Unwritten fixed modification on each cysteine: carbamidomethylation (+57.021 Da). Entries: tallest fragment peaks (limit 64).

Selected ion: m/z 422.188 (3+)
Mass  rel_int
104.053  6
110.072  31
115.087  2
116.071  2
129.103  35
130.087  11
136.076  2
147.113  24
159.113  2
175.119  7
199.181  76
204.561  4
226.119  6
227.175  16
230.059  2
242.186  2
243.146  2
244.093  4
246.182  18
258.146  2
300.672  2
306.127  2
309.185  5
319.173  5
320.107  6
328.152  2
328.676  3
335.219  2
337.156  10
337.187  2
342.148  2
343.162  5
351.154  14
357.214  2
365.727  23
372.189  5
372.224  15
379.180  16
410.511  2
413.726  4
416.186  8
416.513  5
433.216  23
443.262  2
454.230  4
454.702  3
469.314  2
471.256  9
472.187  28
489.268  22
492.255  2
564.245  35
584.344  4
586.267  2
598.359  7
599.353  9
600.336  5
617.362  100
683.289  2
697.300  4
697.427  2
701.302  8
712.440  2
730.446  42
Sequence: REYDHMNGSR, probability 99%
Formula: C50H77N19O18S; Theoretical neutral mass: 1263.5415 Da; Explained intensity: 21%; Backbone bonds with an ion: 5 of 9; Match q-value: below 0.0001; Residues the ladder does not order: R1-D4, G8-S9
Interpreted peaks: [(175.119, "y1 +R"), (319.173, "y3 +GS"), (433.216, "y4 +N"), (564.245, "b4"), (701.302, "b5 +H"), (351.154, "b5^2"), (683.289, "b5-18"), (342.148, "b5-18^2"), (416.186, "parent-18^3"), (416.513, "parent-17^3"), (104.053, "imm M"), (110.072, "imm H"), (136.076, "imm Y")]
Likely co-fragmented peptide: IIKNEVK (2+), giving y1 147.113, b2 227.175, y2 246.182, b4 469.314, y4 489.268, b5 598.359, y5 617.362, b6 697.427, y6 730.446

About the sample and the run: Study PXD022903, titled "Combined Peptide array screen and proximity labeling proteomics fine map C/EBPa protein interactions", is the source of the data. Sample species: Homo sapiens. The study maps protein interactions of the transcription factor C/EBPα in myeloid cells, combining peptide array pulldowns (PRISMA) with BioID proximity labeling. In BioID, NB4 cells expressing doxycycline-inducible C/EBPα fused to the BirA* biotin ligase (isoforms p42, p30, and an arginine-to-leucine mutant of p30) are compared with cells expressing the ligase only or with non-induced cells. Sample conditions: strain: NB4; material: cells; extract: neutravidin pulldown of biotinylated proteins; method: BioID, label-free DDA, Q Exactive HF-X. Protein cleavage by trypsin. Peptides were fragmented with HCD.